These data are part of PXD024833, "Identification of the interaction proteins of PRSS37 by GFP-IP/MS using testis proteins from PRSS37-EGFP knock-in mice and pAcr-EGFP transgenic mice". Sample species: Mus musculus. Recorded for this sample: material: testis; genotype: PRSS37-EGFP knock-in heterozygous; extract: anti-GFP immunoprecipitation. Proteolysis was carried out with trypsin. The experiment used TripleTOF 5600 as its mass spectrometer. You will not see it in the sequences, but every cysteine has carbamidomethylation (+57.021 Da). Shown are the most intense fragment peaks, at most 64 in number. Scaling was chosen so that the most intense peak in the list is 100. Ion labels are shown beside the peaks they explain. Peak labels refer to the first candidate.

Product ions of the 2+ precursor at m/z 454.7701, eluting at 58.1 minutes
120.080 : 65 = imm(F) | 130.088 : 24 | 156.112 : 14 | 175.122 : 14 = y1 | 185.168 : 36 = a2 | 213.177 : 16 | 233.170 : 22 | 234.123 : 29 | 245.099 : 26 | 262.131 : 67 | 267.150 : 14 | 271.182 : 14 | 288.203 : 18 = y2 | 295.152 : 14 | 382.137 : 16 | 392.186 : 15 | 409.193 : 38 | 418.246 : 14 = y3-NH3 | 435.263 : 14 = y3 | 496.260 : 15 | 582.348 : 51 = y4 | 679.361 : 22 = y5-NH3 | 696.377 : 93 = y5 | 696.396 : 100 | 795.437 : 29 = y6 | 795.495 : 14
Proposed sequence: LVNFFLR, probability 99%
Mass error: -2.6 ppm
Explained intensity: 45%
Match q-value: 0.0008
Source protein: Dynein regulatory complex protein 1 (Drc1, Q3USS3)
Protein positions: 546-552